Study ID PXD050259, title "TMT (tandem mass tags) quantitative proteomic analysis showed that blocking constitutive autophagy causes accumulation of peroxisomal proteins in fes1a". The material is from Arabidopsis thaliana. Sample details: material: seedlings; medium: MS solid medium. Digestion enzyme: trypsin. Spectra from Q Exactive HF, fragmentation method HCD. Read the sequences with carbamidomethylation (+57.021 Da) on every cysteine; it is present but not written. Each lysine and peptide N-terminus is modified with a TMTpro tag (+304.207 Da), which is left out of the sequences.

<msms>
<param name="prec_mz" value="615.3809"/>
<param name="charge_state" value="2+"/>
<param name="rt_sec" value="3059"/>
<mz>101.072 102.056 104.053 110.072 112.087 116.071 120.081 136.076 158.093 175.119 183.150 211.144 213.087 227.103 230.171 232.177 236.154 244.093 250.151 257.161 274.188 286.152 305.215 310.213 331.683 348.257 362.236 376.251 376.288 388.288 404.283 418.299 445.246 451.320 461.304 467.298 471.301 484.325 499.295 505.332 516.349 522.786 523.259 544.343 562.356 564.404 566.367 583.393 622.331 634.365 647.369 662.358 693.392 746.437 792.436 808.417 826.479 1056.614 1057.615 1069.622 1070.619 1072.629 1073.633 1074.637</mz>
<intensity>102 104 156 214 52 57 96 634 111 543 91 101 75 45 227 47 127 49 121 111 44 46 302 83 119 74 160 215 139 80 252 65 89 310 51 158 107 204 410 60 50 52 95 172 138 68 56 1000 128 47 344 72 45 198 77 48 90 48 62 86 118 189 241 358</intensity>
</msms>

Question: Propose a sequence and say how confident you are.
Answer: VGADVPIVR
Estimated probability: 99%

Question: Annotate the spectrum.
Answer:
  175.119 y1
  274.188 y2
  484.325 y4
  583.393 y5
  826.479 y8
  404.283 b1
  461.304 b2
  647.369 b4
  746.437 b5
  158.093 y1-NH3
  257.161 y2-NH3
  467.298 y4-NH3
  566.367 y5-NH3
  376.288 a1
  244.093 internal-GAD
  310.213 internal-VPI
  112.087 immonium R-NH3
  305.215 tag ion
Likely co-fragmented peptide: VTGMDNQGIVGYQR [z=3] - b2 505.332, y4 523.259, b3 562.356, y5 622.331, b4 693.392, y7 792.436, b5 808.417